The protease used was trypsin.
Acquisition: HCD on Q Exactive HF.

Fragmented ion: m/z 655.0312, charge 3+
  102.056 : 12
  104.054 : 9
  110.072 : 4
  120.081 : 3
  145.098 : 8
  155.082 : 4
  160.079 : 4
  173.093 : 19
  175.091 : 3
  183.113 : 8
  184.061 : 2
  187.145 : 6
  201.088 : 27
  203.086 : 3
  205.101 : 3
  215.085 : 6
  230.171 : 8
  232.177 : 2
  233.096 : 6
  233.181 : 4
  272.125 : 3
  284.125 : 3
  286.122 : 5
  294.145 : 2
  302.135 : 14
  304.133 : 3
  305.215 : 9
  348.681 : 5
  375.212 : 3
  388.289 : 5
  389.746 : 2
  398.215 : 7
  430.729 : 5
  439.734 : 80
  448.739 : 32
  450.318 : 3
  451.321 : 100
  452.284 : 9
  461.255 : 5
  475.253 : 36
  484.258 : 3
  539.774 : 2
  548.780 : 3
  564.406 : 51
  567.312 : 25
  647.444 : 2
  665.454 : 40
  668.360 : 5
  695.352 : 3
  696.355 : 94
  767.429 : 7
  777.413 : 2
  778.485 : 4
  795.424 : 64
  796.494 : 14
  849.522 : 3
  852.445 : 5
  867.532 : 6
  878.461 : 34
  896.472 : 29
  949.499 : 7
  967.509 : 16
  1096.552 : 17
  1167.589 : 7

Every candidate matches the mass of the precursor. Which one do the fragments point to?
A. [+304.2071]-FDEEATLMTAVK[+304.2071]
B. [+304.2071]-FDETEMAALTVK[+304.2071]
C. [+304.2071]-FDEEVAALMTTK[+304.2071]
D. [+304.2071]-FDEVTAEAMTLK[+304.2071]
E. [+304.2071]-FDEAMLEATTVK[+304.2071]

It's D: [+304.2071]-FDEVTAEAMTLK[+304.2071]. Matched b and y ions by option: 4 for A, 4 for B, 4 for C, 13 for D and 4 for E.

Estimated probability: 0.99
Peak assignments: y1 451.321, b3 696.355, b4 795.424, y2 564.406, y3 665.454, b5-H2O 878.461, b5 896.472, int AE 201.088, b2 567.312, int TA 173.093, b7 1096.552, b6 967.509, int TAE 302.135, y4 796.494, imm E 102.056, imm M 104.054, cleaved tag 305.215, b1 452.284, int TA-CO 145.098, a4 767.429, b6-H2O 949.499, b8 1167.589, int MT-H2O 215.085, y5 867.532, int MT 233.096, a3 668.360, int AMT-H2O 286.122, int TA-H2O 155.082, y4-H2O 778.485, int AEA 272.125, int AM-CO 175.091, y5-H2O 849.522, int AM 203.086, imm F 120.081, int AMT 304.133, int MT-CO 205.101, int TAE-H2O 284.125, y3-H2O 647.444, b4-H2O 777.413, y4-H2O²⁺ 389.746